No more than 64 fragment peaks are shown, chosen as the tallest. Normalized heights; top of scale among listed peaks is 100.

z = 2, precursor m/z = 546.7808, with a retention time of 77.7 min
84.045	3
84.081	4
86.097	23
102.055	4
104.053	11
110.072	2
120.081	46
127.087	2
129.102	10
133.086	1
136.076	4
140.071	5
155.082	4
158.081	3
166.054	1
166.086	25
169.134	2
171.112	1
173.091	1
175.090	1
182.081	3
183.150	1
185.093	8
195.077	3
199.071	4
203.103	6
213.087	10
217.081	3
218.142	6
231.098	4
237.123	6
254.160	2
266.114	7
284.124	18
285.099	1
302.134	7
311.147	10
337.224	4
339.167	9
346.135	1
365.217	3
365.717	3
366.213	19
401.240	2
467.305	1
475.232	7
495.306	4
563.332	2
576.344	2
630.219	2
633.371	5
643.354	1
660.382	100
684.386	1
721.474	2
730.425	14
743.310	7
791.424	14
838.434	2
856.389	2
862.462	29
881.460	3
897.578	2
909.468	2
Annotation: 166.086 (y1) | 237.123 (y2) | 563.332 (y5) | 660.382 (y6) | 791.424 (y7) | 862.462 (y8) | 231.098 (b2) | 302.134 (b3) | 643.354 (y6-17) | 213.087 (b2-18) | 284.124 (b3-18) | 909.468 (b9-18) | 102.055 (a1) | 203.103 (a2) | 155.082 (int. TA-18) | 171.112 (int. LG) | 173.091 (int. TA) | 254.160 (int. PR) | 495.306 (int. PRLGA) | 84.045 (imm E-18) | 86.097 (imm L/I) | 104.053 (imm M) | 120.081 (imm F)
ID: ETAMPRLGAF, 0.99
Modified residues: none
Chemical formula: C48H77N13O14S
Theoretical neutral mass: 1091.5434 Da
Mass error: +3.4 ppm
Share of listed intensity explained: 65%
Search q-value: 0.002
Protein match: DNA replication complex GINS protein PSF3 (GINS3, Q9BRX5)
Precursor neutral mass: 1091.547 Da
Residues whose order the peaks leave open: E1-T2, R6-G8

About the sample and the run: The sample was taken from Homo sapiens. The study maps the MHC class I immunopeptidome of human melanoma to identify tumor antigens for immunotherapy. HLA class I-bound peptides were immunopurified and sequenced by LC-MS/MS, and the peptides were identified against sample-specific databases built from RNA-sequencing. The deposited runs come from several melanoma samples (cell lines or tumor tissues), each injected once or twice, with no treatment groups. Conditions of this sample: extract: MHC class I immunoprecipitated peptides. The peptides were not produced by a protease digestion step. These spectra were measured on orbitrap.